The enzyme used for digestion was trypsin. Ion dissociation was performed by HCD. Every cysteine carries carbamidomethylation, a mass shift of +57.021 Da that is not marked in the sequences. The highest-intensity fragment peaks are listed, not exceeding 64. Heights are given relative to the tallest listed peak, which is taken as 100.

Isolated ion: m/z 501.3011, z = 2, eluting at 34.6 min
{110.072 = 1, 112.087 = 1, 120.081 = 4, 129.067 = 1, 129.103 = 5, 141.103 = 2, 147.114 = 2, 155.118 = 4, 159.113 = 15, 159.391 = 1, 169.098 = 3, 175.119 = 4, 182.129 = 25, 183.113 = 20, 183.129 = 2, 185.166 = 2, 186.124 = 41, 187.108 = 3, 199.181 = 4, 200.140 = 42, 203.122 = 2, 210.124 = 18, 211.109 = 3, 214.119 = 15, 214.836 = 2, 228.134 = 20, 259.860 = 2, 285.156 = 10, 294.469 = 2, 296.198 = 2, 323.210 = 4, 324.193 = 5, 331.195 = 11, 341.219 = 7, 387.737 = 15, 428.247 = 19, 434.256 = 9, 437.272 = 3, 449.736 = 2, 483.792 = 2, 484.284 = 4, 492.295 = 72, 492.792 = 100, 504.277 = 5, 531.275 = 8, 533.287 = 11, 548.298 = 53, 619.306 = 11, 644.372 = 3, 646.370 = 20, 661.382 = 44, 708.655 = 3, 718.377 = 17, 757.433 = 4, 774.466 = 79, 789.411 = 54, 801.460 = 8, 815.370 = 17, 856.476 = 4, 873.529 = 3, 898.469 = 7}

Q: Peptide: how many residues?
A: 8 amino acid residues.

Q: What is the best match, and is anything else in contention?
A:
* QVLLNMRK - 0.99

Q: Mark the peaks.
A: imm R-NH3 = 112.087, y1-H2O = 129.103, y1 = 147.114, a2 = 200.140, b2-H2O = 210.124, b2-NH3 = 211.109, b2 = 228.134, b3-H2O = 323.210, b3-NH3 = 324.193, y5^2 = 331.195, b3 = 341.219, y6^2 = 387.737, b7^2 = 428.247, y3 = 434.256, y7^2 = 437.272, p-H2O^2 = 492.295, p-NH3^2 = 492.792, y4-NH3 = 531.275, y4 = 548.298, y5 = 661.382, y6-NH3 = 757.433, y6 = 774.466, y7 = 873.529

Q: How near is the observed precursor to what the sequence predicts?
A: By calculation the m/z is 501.2999, which means an error of +2.5 ppm.